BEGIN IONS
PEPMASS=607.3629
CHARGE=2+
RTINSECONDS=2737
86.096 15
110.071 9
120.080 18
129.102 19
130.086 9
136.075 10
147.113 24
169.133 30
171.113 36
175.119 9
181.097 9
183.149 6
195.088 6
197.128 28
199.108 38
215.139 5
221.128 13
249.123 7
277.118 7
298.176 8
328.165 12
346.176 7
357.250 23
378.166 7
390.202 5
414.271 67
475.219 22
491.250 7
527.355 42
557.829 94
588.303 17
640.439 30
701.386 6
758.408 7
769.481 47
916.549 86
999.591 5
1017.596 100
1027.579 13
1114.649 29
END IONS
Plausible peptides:
  VPTFEIIGPIK, 99%
PTMs: none | Monoisotopic mass: 1212.7118 Da | Precursor mass error: -0.5 ppm | Intensity explained: 93% | Bond coverage: 9 of 10 | Specificity: one end was not made by the enzyme | Order not fixed by the main ion series: P9-I10
What each peak is: [(147.11, "y1"), (357.25, "y3"), (414.27, "y4"), (527.36, "y5"), (640.44, "y6"), (769.48, "y7"), (916.55, "y8"), (1017.60, "y9"), (1114.65, "y10"), (557.83, "y10(2+)"), (197.13, "b2"), (298.18, "b3"), (129.10, "y1-18"), (130.09, "y1-17"), (999.59, "y9-18"), (169.13, "a2"), (171.11, "int. IG"), (181.10, "int. PT-18"), (199.11, "int. PT"), (221.13, "int. TF-28"), (249.12, "int. TF"), (277.12, "int. FE"), (328.17, "int. PTF-18"), (346.18, "int. PTF"), (378.17, "int. TFE"), (390.20, "int. FEI"), (475.22, "int. PTFE"), (491.25, "int. TFEI"), (588.30, "int. PTFEI"), (701.39, "int. PTFEII"), (86.10, "Imm-L/I"), (120.08, "Imm-F")]

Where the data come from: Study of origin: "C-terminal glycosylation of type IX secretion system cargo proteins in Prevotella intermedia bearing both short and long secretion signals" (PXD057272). The specimen is from Prevotella intermedia ATCC 25611 = DSM 20706. The sample: strain: ATCC 25611; medium: brain-heart infusion and tryptic soy broth with hemin, vitamin K and cysteine; time: 24 h growth. enzyme=trypsin. Acquisition was done on Orbitrap Fusion Lumos.